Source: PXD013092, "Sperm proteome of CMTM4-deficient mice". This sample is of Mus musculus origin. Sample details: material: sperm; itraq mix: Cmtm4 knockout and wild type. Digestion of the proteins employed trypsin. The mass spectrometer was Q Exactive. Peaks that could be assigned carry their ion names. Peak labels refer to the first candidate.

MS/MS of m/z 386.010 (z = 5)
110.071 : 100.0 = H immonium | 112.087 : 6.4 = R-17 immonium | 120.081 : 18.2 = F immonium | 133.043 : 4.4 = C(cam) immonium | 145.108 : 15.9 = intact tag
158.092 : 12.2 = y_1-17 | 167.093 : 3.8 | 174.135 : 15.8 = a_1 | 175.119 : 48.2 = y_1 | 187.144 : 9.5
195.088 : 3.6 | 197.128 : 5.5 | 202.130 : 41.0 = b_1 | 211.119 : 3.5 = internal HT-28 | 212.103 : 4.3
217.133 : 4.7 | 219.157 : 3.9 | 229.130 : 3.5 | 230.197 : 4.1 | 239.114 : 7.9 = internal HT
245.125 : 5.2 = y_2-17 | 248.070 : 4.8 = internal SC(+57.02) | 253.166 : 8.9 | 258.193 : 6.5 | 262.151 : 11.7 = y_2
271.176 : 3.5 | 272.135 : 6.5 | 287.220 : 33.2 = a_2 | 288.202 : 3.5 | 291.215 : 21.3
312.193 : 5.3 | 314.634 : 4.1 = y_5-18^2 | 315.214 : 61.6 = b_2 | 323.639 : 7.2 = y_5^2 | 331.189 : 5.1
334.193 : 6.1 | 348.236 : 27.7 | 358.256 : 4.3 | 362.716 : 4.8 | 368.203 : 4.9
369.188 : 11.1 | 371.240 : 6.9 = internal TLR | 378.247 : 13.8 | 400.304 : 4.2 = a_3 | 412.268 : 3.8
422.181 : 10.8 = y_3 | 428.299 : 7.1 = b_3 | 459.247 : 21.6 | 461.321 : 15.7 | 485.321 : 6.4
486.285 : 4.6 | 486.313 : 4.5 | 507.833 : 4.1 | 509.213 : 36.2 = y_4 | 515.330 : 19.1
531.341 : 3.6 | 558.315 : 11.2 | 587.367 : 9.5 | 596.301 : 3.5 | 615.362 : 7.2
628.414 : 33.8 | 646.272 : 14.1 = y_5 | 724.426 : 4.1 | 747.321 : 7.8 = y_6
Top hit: (+144.10)-GLLTLRPFHTHSC(+57.02)SR
How sure: 99%
Lower-ranked matches: -
Mods: an iTRAQ 4-plex tag on the N-terminus and carbamidomethylation on C13 | Elemental formula: C81[13C]3H136N27[15N]O22S | Calculated monoisotopic mass: 1925.0176 Da | Explained intensity: 60% | Cleavages seen: 9 of 14 | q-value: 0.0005 | Protein match: Phosphoethanolamine/phosphocholine phosphatase (Phospho1, Q8R2H9) | Protein positions: 156-170 | Organism: Mus musculus